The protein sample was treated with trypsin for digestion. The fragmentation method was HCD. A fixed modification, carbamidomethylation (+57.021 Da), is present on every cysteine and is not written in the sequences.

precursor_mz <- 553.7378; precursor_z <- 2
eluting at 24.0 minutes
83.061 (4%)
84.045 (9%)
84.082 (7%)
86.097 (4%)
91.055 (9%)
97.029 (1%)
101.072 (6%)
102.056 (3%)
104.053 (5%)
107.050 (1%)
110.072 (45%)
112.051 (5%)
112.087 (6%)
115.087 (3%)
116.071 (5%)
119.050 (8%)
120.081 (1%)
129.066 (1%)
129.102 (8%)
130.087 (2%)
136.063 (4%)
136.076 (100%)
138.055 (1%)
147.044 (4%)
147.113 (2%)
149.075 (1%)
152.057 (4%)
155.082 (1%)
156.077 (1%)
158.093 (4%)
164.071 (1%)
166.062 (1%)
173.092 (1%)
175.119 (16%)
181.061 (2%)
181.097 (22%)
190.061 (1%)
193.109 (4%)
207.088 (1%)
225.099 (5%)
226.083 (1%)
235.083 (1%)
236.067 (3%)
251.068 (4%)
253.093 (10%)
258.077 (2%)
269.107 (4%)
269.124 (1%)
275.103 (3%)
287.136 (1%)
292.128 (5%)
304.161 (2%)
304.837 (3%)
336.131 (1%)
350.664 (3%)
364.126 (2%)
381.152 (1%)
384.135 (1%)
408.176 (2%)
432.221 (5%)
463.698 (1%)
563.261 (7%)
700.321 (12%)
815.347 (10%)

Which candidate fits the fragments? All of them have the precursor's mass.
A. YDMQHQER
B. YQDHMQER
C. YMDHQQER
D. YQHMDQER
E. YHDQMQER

Option B, YQDHMQER.

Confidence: 99%
What each peak is: [(84.05, "imm. E-H2O"), (101.07, "imm. Q"), (102.06, "imm. E"), (104.05, "imm. M"), (110.07, "imm. H"), (112.09, "imm. R-NH3"), (136.08, "imm. Y"), (158.09, "y1-NH3+"), (175.12, "y1+"), (225.10, "internal DH-CO"), (253.09, "internal DH"), (269.11, "internal HM"), (275.10, "b2-NH3+"), (287.14, "y2-NH3+"), (292.13, "b2+"), (304.16, "y2+"), (350.66, "y5++"), (381.15, "internal QDH"), (384.14, "internal DHM"), (408.18, "y6++"), (432.22, "y3+"), (463.70, "y7-NH3++"), (563.26, "y4+"), (700.32, "y5+"), (815.35, "y6+")]